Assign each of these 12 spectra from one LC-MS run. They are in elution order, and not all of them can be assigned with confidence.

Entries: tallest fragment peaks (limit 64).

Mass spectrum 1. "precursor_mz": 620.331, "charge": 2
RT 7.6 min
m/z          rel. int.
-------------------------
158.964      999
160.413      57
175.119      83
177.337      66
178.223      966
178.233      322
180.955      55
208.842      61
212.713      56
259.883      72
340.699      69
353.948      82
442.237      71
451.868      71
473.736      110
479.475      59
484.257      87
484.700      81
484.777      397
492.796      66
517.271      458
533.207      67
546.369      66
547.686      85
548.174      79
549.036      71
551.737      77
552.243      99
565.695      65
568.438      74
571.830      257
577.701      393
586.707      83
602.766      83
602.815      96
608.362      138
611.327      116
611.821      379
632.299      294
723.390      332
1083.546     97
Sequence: RSHVKN(+0.98)GEVGR
How sure: 0.60
Measured neutral mass: 1238.647 Da
Ions assigned: y1 175.119; y4-H2O 442.237; y5 517.271; b5 608.362; precursor-H2O²⁺ 611.327; precursor-NH3²⁺ 611.821; y6 632.299; b6 723.390; y10 1083.546

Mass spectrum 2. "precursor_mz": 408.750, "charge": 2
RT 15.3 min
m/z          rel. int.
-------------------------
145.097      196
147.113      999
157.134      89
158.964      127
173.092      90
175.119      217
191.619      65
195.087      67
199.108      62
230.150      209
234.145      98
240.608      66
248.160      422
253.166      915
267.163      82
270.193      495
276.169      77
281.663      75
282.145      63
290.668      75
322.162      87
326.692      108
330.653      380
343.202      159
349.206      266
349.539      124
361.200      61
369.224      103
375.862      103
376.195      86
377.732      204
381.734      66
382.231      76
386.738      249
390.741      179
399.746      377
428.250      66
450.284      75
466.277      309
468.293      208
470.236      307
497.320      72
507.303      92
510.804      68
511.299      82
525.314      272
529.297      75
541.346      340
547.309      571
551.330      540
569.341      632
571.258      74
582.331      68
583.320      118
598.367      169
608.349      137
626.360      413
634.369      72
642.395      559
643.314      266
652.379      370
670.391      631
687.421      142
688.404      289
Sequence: LRPTTTK
How sure: 0.85
Cleavages seen: 4 of 6; Measured neutral mass: 815.485 Da
Ions assigned: y1 147.113; int(PT) 199.108; y2-H2O 230.150; y2 248.160; b2-NH3 253.166; b2 270.193; b5-H2O²⁺ 276.169; b6-H2O²⁺ 326.692; y6-H2O²⁺ 343.202; y3 349.206; precursor-H2O²⁺ 399.746; b4-H2O 450.284; b4 468.293; y5-H2O 529.297; a5 541.346; y5 547.309; b5-H2O 551.330; b5 569.341; a6 642.395; b6-H2O 652.379; b6 670.391

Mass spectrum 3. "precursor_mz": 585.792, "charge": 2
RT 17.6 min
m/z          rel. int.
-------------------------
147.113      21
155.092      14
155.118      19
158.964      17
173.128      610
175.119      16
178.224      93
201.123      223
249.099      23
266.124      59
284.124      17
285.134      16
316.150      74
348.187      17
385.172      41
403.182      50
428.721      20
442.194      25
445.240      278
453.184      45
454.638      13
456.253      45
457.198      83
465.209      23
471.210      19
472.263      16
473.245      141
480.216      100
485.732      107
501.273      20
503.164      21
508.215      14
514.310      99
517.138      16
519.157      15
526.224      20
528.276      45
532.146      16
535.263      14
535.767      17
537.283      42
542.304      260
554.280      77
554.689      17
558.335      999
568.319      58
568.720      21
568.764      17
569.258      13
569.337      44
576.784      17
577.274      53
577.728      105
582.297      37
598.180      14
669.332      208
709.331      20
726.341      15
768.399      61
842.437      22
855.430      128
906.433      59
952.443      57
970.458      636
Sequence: TVN(+0.98)SVSHPGSGK
How sure: 0.99
Cleavages seen: 9 of 11; Measured neutral mass: 1169.569 Da
Ions assigned: y1 147.113; a2 173.128; b2 201.123; b3 316.150; y4 348.187; b4-H2O 385.172; b4 403.182; y5 445.240; y10²⁺ 485.732; y11²⁺ 535.263; y11²⁺ 13C 535.767; precursor-H2O²⁺ 576.784; precursor-NH3²⁺ 577.274; y6 582.297; y7 669.332; b7 726.341; y8 768.399; y9 855.430; y10-H2O 952.443; y10 970.458

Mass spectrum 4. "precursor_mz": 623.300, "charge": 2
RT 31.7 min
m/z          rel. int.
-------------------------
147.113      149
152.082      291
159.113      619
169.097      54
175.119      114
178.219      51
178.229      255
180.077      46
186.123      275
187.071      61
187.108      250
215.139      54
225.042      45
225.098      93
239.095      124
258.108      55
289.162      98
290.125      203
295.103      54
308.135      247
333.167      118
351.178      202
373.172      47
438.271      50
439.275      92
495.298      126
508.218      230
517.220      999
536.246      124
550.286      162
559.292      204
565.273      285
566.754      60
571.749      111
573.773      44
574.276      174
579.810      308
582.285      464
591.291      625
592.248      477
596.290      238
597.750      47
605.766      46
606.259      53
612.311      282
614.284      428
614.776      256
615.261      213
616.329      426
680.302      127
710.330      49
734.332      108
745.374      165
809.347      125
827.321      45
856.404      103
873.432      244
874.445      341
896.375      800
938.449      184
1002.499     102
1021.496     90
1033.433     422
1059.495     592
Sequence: SVGEQEPTEAAK
How sure: 0.80
Measured neutral mass: 1244.585 Da
Ions assigned: y1 147.113; a2 159.113; b2-H2O 169.097; b2 187.108; b4 373.172; y6 616.329; y7 745.374; y8-NH3 856.404; y8 873.432; y10 1059.495

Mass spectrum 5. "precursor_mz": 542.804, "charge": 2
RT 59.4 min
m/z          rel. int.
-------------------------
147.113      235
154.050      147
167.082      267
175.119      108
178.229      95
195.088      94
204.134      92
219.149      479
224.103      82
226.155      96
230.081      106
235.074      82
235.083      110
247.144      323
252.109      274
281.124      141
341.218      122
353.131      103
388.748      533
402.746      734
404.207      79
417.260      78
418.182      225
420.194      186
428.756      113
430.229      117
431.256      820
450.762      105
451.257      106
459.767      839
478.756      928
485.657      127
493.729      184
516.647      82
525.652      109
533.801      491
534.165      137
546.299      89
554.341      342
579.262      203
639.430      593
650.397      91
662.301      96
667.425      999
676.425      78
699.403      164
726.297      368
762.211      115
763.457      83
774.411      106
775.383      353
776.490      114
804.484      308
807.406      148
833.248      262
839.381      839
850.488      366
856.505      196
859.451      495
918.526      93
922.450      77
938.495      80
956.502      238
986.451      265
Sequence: KPPQGTESIK
How sure: 0.50
Measured neutral mass: 1083.593 Da
Ions assigned: y1 147.113; b2 226.155; b8-H2O²⁺ 404.207; y8²⁺ 430.229; y9²⁺ 478.756; precursor-H2O²⁺ 533.801; b8-H2O 807.406; y8 859.451; b9 938.495; y9 956.502

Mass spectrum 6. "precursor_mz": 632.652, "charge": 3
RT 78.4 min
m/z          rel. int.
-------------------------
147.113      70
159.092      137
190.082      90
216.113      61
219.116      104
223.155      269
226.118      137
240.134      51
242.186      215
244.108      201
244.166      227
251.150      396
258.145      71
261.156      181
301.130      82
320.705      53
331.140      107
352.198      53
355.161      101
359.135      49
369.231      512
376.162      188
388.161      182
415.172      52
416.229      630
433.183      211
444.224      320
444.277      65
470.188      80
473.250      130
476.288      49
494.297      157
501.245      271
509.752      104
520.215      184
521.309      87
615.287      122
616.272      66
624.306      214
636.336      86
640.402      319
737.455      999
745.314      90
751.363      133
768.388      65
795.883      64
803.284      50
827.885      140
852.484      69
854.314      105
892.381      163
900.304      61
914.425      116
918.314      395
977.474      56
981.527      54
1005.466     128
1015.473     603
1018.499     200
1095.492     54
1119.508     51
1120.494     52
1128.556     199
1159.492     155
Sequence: LKPQEN(+0.98)GM(+15.99)EDPPVSLPK
How sure: 0.70
Not ruled out: LKPQ(+0.98)ENGM(+15.99)EDPPVSLPK (0.15)
Measured neutral mass: 1894.934 Da
Ions assigned (top candidate): y1 147.113; b2 242.186; y2 244.166; y6²⁺ 320.705; int(PQE) 355.161; y7²⁺ 369.231; y4 444.277; int(PQEN(+0.98)) 470.188; int(PPVSL) 494.297; y6 640.402; y7 737.455; b7-NH3 751.363; b7 768.388; y15-CH4SO²⁺ 795.883; y15²⁺ 827.885; y8 852.484; y9 981.527; b10-CH4SO 1095.492; y10 1128.556; b10 1159.492

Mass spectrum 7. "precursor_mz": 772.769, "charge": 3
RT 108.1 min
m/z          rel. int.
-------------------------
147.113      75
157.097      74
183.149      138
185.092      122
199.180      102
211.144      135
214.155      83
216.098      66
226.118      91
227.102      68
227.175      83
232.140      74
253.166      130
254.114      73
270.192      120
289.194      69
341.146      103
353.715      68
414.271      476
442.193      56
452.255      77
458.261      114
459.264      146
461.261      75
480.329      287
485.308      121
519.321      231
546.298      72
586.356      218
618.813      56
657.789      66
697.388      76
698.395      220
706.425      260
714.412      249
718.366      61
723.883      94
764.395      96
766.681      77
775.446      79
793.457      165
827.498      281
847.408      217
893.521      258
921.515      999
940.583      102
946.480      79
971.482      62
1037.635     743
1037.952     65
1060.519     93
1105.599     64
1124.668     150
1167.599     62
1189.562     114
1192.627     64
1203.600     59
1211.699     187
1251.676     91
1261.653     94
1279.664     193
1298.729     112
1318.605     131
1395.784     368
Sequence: LRPLPESQPSSSPLLQTAPGIK
How sure: 0.99
Cleavages seen: 17 of 21; Measured neutral mass: 2315.285 Da
Ions assigned: y1 147.113; int(PS-CO) 157.097; int(PL-CO) 183.149; int(PS) 185.092; int(LL-CO) 199.180; int(PL) 211.144; int(SQ) 216.098; int(QP) 226.118; int(PE) 227.102; int(LL) 227.175; b2-NH3 253.166; b2 270.192; b5²⁺ 289.194; b6²⁺ 353.715; y4 414.271; int(PESQ) 442.193; b8-H2O²⁺ 452.255; b8²⁺ 461.261; b4 480.329; y5 485.308; y10²⁺ 519.321; y6 586.356; y7-NH3 697.388; y14²⁺ 698.395; b6 706.425; y7 714.412; b7-H2O 775.446; b7 793.457; y8 827.498; a8 893.521; b8 921.515; y9 940.583; y10 1037.635; b10 1105.599; y11 1124.668; b11 1192.627; y12 1211.699; a12 1251.676; b12-H2O 1261.653; b12 1279.664; y13 1298.729; y14 1395.784

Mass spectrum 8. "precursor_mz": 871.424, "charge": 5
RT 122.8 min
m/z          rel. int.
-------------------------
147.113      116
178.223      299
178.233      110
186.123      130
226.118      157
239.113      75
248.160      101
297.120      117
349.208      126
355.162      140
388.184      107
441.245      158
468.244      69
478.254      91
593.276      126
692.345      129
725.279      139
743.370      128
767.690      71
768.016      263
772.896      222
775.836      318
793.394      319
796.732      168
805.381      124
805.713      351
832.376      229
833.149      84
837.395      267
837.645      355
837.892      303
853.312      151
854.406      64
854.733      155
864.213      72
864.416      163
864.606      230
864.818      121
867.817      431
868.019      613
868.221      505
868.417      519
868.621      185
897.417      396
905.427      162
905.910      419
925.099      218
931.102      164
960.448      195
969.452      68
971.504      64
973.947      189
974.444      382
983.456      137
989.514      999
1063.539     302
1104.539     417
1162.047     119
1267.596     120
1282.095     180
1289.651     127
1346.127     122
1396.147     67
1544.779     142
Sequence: QQGAHEERPQFSGDLFHPQELFQTPASGKDPVTVDETTK as its M+1 isotope
How sure: 0.90
Cleavages seen: 12 of 38; Measured neutral mass: 4352.084 Da (M+1 peak)
Ions assigned: y1 147.113; int(GK) 186.123; int(PQ) 226.118; b2-H2O 239.113; y2 248.160; b3-NH3 297.120; y3 349.208; int(PQE) 355.162; int(SGKD) 388.184; int(PASGK) 441.245; int(PQEL) 468.244; y4 478.254; y5 593.276; y6 692.345; int(PQELFQ) 743.370; y15²⁺ 772.896; b14-NH3²⁺ 775.836; y7 793.394; y22³⁺ 796.732; b15-NH3²⁺ 832.376; precursor-NH3⁵⁺ 867.817; precursor-NH3⁵⁺ 13C 868.019; precursor-NH3⁵⁺ 13C2 868.221; precursor-NH3⁵⁺ 13C3 868.417; b16-H2O²⁺ 905.427; b16-NH3²⁺ 905.910; y9-H2O 971.504; b17-H2O²⁺ 973.947; b17-NH3²⁺ 974.444; y9 989.514; y10 1104.539; y12 1289.651; b24-NH3²⁺ 1396.147; y15 1544.779

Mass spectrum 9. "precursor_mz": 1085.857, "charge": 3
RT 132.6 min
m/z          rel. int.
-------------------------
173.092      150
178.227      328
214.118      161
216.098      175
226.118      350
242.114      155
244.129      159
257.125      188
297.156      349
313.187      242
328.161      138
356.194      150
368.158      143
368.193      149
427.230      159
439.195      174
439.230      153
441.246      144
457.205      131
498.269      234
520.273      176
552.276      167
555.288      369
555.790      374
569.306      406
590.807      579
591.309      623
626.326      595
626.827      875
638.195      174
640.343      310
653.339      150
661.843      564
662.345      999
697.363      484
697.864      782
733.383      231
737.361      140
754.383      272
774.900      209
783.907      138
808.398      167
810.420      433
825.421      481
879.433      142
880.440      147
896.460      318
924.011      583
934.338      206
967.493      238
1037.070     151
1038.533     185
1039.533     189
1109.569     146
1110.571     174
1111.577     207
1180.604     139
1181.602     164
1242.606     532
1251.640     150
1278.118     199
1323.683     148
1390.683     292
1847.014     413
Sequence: SQSTAPQAPEC(+45.99)FDPAGPAGLVRPTSGLSQGPGK as its M+1 isotope
How sure: 0.60
Measured neutral mass: 3254.549 Da (M+1 peak)
Ions assigned: b2 216.098; b5-H2O 457.205; y6-H2O 555.288; y20²⁺ 924.011; y25²⁺ 1242.606; y26²⁺ 1278.118; y28²⁺ 1390.683; y20 1847.014

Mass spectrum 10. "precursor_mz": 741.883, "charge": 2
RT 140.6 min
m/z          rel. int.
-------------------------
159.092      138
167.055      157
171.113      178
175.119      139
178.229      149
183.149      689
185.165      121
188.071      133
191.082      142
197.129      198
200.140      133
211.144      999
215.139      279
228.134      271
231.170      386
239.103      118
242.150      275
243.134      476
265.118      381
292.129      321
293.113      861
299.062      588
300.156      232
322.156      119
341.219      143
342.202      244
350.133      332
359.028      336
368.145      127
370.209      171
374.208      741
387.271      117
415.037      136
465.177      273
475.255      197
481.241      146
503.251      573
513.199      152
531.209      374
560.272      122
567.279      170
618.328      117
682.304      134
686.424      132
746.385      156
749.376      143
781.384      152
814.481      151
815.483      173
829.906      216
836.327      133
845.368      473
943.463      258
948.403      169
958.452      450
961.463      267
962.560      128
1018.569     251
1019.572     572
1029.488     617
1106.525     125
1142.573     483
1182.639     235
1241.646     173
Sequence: AAVQTFQNTYQVL
How sure: 0.90
Cleavages seen: 5 of 12; Measured neutral mass: 1481.751 Da
Ions assigned: y2 231.170; b3 242.150; y3-H2O 341.219; y3-NH3 342.202; b4 370.209; b6 618.328; b7 746.385; b9-H2O 943.463; b10-H2O 1106.525

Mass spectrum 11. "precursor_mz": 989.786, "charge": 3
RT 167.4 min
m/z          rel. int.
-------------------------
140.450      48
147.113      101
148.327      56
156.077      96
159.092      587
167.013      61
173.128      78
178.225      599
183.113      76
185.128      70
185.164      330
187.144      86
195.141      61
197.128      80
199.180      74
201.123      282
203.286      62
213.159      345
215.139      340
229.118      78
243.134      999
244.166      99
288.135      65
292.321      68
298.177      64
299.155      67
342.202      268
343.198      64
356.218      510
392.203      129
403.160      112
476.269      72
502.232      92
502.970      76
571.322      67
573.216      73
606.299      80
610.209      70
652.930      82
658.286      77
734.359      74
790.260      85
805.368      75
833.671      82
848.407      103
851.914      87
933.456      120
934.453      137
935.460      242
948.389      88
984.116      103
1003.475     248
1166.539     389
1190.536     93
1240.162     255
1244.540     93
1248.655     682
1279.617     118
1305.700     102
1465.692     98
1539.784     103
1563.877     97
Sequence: LVELSGGTGGDEEEEWLYGGPWDVHVH
How sure: 0.90
Cleavages seen: 9 of 26; Measured neutral mass: 2966.336 Da
Ions assigned: y1 156.077; immonium W 159.092; a2 185.164; b2 213.159; b3 342.202; y3 392.203; y5 606.299; int(PWDVHV) 734.359; precursor-NH3³⁺ 984.116; y9 1003.475; y10 1166.539; y11 1279.617; y12 1465.692

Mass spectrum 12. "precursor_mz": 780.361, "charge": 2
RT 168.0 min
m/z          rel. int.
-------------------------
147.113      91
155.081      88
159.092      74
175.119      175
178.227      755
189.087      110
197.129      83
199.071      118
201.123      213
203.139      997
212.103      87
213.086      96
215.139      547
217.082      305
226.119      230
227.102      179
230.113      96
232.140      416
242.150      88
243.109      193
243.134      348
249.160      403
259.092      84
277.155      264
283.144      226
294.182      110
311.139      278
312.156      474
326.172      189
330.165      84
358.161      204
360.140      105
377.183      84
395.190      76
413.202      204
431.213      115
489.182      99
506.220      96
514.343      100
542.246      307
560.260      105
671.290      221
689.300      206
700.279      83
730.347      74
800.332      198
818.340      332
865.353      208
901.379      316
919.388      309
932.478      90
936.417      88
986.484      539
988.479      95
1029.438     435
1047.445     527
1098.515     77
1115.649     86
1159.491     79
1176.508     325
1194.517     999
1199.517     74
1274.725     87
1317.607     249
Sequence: DTLTEEETQFYIA
How sure: 0.99
Cleavages seen: 10 of 12; Measured neutral mass: 1558.707 Da
Ions assigned: a2 189.087; int(TL-H2O) 197.129; b2-H2O 199.071; y2 203.139; int(TQ-H2O) 212.103; int(TL) 215.139; b2 217.082; int(TQ) 230.113; int(YI-CO) 249.160; int(EE) 259.092; int(YI) 277.155; int(FY-CO) 283.144; int(FY) 311.139; b3-H2O 312.156; b3 330.165; int(TEE) 360.140; int(TQF) 377.183; b4-H2O 413.202; b4 431.213; int(TEEE) 489.182; b5-H2O 542.246; b5 560.260; b6-H2O 671.290; b6 689.300; b7-H2O 800.332; b7 818.340; b8-H2O 901.379; b8 919.388; b9-H2O 1029.438; b9 1047.445; b10-H2O 1176.508; b10 1194.517

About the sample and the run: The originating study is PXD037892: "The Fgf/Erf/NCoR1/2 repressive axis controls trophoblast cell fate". Sample from Mus musculus. Anti-FLAG M2 co-immunoprecipitation from nuclear extracts of Tbl1x-3xFlag trophoblast stem cells; on-bead trypsin/LysC digestion; nano RSLC coupled to Orbitrap Fusion Lumos or Q Exactive HF. Sample details: strain: TSGFP trophoblast stem cell line; material: trophoblast stem cells; genotype: Tbl1x-3xFlag overexpression; treatment: PD0325901; dose: 3 µM; extract: anti-FLAG co-immunoprecipitation of nuclear extract, on-bead digest; method: Orbitrap Fusion Lumos. Digest: trypsin. Precursor fragmentation: HCD.